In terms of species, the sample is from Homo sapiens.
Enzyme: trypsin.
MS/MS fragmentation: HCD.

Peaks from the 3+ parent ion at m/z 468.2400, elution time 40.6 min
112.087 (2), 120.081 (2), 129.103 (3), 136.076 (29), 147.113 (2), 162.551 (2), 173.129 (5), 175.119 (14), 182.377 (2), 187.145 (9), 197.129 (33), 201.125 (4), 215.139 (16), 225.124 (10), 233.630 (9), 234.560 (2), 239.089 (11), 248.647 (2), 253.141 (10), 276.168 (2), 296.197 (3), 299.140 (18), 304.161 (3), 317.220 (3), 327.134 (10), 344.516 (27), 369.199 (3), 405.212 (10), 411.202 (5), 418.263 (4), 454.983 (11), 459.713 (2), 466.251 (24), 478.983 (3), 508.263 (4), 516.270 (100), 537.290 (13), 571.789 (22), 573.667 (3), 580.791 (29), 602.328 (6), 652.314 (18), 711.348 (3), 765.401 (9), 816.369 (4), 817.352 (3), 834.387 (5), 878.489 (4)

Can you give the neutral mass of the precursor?
The expression (m/z − 1.00728) × 3 evaluates to 1401.698 Da.

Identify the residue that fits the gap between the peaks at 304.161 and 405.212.
Gap 101.051: threonine (T), residue mass 101.048.

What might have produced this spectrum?
ELEPLREMTER, high

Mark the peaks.
112.09 [R-NH3 immonium] | 175.12 [y1] | 215.14 [a2] | 225.12 [b2-H2O] | 304.16 [y2] | 344.52 [y8+++] | 405.21 [y3] | 411.20 [y6++] | 516.27 [y8++] | 571.79 [y9-H2O++] | 580.79 [y9++]